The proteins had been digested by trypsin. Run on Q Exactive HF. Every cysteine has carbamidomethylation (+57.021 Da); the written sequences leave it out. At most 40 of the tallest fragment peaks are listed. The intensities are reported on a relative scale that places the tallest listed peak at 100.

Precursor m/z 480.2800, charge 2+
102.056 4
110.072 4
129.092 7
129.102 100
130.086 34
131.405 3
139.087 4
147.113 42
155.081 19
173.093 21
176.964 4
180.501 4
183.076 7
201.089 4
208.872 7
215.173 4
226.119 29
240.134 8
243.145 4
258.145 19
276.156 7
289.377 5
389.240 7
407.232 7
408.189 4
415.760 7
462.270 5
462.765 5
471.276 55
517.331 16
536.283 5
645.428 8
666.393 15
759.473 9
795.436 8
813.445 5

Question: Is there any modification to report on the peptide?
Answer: No modifications to list.

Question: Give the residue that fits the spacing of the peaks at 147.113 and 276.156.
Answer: Difference 129.043, in line with glutamate (E) (residue mass 129.043).

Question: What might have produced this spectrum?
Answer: EANKKIEK (99%)

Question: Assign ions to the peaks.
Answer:
147.113,y1
276.156,y2
389.240,y3
517.331,y4
645.428,y5
759.473,y6
415.760,y7^2
201.089,b2
813.445,b7
407.232,b7^2
129.102,y1-H2O
130.086,y1-NH3
258.145,y2-H2O
183.076,b2-H2O
666.393,b6-H2O
795.436,b7-H2O
102.056,a1
173.093,a2
471.276,p-H2O^2
243.145,int(NK)

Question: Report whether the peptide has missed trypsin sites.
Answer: The peptide has 2, after K4 and K5.

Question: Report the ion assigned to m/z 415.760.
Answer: The signal at m/z 415.760 is annotated y7^2: the last 7 residues (ANKKIEK), charge 2+.